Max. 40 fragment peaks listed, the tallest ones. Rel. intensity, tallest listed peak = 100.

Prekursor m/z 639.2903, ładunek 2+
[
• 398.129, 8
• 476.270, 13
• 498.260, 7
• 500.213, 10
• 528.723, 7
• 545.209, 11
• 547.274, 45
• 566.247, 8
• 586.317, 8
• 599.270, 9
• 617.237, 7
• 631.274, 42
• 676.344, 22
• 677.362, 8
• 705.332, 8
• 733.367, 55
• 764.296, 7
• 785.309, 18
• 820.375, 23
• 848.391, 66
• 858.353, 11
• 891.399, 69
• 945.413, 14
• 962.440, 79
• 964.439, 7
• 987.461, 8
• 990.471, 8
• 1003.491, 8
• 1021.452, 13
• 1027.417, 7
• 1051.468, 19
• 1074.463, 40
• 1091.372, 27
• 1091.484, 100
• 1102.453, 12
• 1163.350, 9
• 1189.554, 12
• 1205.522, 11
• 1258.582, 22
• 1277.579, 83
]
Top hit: SVENDGEAEISK [99%]
Elemental formula: C51H84N14O24
Precursor error: -9.6 ppm
Share of listed intensity explained: 54%
Backbone bonds with an ion: 6 of 11
Observed mass: 1276.566 Da
Specificity: one end was not made by the enzyme
Order not shown by the fragments: S1-V2, E7-A8, E9-K12
What each peak is: y4 at 476.27; y6 +EA at 676.34; y7 +G at 733.37; y8 +D at 848.39; y9 +N at 962.44; y10 +E at 1091.48; b5 at 545.21; y9-NH3 at 945.41; y10-NH3 at 1074.46; b8-NH3 at 785.31; b10-NH3 at 1027.42; parent at 1277.58

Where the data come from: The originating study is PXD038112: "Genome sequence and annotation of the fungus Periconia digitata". In terms of species, the sample is from Periconia digitata. Digestion enzyme: trypsin. Source instrument: timsTOF Pro.